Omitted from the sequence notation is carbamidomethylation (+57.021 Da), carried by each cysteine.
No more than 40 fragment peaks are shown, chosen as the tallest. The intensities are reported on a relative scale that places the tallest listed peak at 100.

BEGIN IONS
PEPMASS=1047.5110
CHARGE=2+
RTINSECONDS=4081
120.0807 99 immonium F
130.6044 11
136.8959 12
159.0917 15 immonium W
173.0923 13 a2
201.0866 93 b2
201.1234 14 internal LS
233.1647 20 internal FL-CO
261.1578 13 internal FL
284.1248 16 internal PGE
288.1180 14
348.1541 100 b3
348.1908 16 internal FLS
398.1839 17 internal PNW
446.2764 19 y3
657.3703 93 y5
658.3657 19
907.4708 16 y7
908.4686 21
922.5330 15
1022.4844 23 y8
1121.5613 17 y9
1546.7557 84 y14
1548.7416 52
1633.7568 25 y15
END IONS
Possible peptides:
1) AEFLSPGEAAVDSYPNWLK 0.99
Modifications: none; Elemental formula: C97H140N22O30; Calculated monoisotopic mass: 2093.0106 Da; Mass error: -1.5 ppm; Share of listed intensity explained: 83%; Backbone bonds with an ion: 9 of 18; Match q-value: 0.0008; From protein: Extracellular serine/threonine protein kinase FAM20C (FAM20C, Q8IXL6); Position in protein: 210-228; Termini: one end was not made by the enzyme

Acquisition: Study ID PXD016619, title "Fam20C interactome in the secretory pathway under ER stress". The biological material was derived from Homo sapiens. Sample conditions: strain: HepG2; material: cells; genotype: FLAG-tagged Fam20C overexpression; extract: anti-FLAG immunoprecipitation, in-gel digest. Peptides were generated by digestion with trypsin. The mass spectrometer used was Q Exactive, with HCD as the fragmentation method.